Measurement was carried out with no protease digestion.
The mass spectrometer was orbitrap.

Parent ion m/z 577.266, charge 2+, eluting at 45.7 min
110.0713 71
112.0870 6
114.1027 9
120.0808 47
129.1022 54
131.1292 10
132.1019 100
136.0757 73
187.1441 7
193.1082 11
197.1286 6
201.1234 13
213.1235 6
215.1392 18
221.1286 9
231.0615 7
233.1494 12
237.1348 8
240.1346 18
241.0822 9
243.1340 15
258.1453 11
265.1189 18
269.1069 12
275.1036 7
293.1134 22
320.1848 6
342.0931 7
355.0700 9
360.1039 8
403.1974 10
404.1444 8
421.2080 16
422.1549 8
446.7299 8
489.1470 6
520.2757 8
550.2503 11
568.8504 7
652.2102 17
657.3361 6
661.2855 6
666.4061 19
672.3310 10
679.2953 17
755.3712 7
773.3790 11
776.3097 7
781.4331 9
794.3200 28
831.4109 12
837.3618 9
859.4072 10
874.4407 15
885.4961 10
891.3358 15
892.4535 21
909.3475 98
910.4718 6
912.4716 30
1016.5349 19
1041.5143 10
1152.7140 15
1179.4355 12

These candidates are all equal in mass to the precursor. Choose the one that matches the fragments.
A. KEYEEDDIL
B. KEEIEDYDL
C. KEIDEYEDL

A, i.e. KEYEEDDIL. Count the b and y ions that match: 7 for A, 2 for B and 2 for C.

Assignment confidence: confident
Ion assignments: y1 = 132.1019; imm(Y) = 136.0757; b2-H2O = 240.1346; b2 = 258.1453; internal-EDD-H2O = 342.0931; internal-EDD = 360.1039; b3-H2O = 403.1974; internal-EYE-H2O = 404.1444; b3 = 421.2080; internal-EYE = 422.1549; internal-EEDD = 489.1470; b4 = 550.2503; b5-H2O = 661.2855; b5 = 679.2953; b6-H2O = 776.3097; b6 = 794.3200; b7-H2O = 891.3358; b7 = 909.3475
Likely also present: IEMDGHRALL, 2+, precursor 577.80. Ions: b2 = 243.1340; y6 = 666.4061; y7 = 781.4331; y8 = 912.4716; y9 = 1041.5143